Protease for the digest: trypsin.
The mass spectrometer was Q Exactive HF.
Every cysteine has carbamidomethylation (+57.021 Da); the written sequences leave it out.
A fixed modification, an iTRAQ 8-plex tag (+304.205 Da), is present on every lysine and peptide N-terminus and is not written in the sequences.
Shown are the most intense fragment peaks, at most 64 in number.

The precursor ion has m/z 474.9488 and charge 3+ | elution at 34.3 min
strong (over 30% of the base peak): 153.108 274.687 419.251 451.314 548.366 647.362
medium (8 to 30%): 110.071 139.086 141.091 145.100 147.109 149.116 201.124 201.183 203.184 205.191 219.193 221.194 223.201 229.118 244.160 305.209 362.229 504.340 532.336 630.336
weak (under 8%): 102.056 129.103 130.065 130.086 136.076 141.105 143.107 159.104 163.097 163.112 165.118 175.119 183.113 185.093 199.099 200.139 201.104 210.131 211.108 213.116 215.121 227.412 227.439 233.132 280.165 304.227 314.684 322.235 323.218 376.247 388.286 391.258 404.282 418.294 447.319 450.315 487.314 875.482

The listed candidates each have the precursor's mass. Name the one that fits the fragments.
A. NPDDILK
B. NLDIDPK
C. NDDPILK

Selected: B, NLDIDPK.

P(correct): 95%
Ions assigned: {"451.314": "y1+ +K", "548.366": "y2+ +P", "274.687": "y2++", "419.251": "b1+ +N", "532.336": "b2+ +L", "647.362": "b3+ +D", "630.336": "b3-NH3+", "391.258": "a1+", "504.340": "a2+", "201.124": "int(LD-CO)", "229.118": "int(LD)", "305.209": "tag ion"}